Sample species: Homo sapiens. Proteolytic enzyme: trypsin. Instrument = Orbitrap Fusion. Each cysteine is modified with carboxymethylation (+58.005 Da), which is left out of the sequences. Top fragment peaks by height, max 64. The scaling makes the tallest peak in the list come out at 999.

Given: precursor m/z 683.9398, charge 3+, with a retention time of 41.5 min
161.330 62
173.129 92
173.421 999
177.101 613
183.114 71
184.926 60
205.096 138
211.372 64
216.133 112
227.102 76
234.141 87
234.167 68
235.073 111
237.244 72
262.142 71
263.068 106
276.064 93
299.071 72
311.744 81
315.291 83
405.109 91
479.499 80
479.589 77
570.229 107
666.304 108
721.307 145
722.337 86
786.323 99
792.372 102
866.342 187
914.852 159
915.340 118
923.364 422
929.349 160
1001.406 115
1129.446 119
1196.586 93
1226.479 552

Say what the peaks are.
262.142 is y2, 570.229 is y4, 929.349 is y7, 1129.446 is y9, 1226.479 is y10, 721.307 is y12^2+, 866.342 is y14^2+, 923.364 is y15^2+, 205.096 is b2, 914.852 is y15-NH3^2+, 177.101 is a2, 216.133 is internal SK, 227.102 is internal PE, 235.073 is internal TC-CO, 263.068 is internal TC, 276.064 is internal NC, 405.109 is internal NCE

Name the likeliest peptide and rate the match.
GFNCESKPEAEETCFDK - almost certain

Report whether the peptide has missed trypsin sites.
No missed cleavages.